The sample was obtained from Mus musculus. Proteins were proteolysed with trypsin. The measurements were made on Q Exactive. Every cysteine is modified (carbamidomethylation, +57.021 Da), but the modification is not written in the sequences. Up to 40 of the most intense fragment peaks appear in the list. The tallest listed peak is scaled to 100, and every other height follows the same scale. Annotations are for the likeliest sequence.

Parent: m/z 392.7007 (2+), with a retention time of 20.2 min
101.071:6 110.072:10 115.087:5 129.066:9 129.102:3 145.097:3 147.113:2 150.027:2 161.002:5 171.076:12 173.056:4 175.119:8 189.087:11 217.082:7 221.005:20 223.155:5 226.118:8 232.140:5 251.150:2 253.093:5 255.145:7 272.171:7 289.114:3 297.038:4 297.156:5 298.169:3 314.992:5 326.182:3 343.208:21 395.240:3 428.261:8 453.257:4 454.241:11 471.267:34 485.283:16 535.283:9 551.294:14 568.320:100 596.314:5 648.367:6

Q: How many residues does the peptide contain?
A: Residues: 7.

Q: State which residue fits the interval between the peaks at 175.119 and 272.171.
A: The spacing comes out at 97.052. That corresponds to proline (P), residue mass 97.053.

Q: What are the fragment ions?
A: 175.119 y1; 272.171 y2; 343.208 y3; 471.267 y4; 568.320 y5; 217.082 b2; 255.145 y2-NH3; 326.182 y3-NH3; 453.257 y4-H2O; 454.241 y4-NH3; 551.294 y5-NH3; 189.087 a2; 226.118 int. PQ; 297.156 int. PQA; 101.071 imm. Q

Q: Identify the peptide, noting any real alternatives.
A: TDPQAPR, 99%

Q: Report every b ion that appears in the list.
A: b2.

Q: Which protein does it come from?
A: Acyl-CoA dehydrogenase family member 10 (Acad10, Q8K370), residues 844 to 850; it is shared, with other genes numbering 1.

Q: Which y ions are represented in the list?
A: y1, y2, y3, y4 and y5.

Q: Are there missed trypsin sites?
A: No site was missed.